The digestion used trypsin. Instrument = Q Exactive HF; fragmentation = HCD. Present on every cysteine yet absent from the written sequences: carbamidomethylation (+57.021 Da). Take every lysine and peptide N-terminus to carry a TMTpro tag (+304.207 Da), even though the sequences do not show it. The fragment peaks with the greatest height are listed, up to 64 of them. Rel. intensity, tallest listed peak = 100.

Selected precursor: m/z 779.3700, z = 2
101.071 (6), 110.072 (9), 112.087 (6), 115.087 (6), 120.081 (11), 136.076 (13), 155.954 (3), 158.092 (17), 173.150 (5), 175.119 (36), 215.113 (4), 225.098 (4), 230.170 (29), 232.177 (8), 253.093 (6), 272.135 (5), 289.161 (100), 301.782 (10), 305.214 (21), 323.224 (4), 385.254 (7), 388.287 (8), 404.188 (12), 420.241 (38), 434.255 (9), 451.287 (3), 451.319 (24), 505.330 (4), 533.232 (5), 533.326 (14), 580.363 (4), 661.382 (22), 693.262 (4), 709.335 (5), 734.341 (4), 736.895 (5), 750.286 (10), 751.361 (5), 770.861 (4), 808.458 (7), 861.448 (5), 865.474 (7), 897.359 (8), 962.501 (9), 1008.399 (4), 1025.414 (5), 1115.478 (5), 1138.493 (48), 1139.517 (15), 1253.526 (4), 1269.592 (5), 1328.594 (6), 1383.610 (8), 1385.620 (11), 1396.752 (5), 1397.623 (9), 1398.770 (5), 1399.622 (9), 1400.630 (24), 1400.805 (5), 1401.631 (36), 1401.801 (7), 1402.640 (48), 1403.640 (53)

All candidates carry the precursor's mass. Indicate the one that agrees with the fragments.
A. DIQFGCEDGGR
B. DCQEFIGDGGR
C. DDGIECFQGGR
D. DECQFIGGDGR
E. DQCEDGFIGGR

It's A: DIQFGCEDGGR. The counts of b and y ions that match are 15 for A, 7 for B, 6 for C, 5 for D and 6 for E.

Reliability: 0.99
What each peak is: 101.071 Q immonium, 112.087 R-NH3 immonium, 120.081 F immonium, 158.092 y1-NH3+, 175.119 y1+, 215.113 y2-NH3+, 272.135 y3-NH3+, 289.161 y3+, 305.214 intact tag, 404.188 y4+, 420.241 b1+, 505.330 a2+, 533.232 y5+, 533.326 b2+, 661.382 b3+, 693.262 y6+, 750.286 y7+, 770.861 precursor-NH3++, 808.458 b4+, 865.474 b5+, 897.359 y8+, 1025.414 y9+, 1138.493 y10+, 1383.610 b10+